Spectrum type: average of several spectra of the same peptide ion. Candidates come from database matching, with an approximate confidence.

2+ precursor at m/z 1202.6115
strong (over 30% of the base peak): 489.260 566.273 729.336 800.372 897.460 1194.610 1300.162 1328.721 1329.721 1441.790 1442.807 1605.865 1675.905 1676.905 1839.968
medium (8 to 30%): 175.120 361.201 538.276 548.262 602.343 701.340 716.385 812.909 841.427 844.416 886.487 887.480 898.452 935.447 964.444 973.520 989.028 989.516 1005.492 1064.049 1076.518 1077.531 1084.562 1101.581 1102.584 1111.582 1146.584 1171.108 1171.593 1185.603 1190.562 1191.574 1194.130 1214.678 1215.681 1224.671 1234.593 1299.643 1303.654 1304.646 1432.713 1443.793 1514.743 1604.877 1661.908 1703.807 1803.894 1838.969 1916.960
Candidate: IGGNSHYAYLNLQSGLNIGAWR (99%)
Theoretical neutral mass: 2403.2084 Da
Bonds covered: 14 of 21
From protein: Outer membrane usher protein FimD (fimD, P30130)
Position in protein: 200-221
Order not shown by the fragments: I1-H6, G15-L16, G19-A20
Annotation:
ion	m/z
y1	175.120
y2	361.201
y4	489.260
a6	538.276
b6-H2O	548.262
b6	566.273
y5	602.343
a7	701.340
y6	716.385
b7	729.336
b8	800.372
y8	886.487
y8 M+1	887.480
y9	973.520
b10	1076.518
b10 M+1	1077.531
y10-NH3	1084.562
y10	1101.581
y10 M+1	1102.584
b11	1190.562
b11 M+1	1191.574
precursor-NH3++	1194.130
y11	1214.678
y11 M+1	1215.681
b12	1303.654
y12	1328.721
y13	1441.790
y13 M+1	1442.807
y13 M+2	1443.793
y14	1604.877
y15	1675.905
y16	1838.969

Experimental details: The specimen is from Escherichia coli. How were the ions fragmented? By HCD.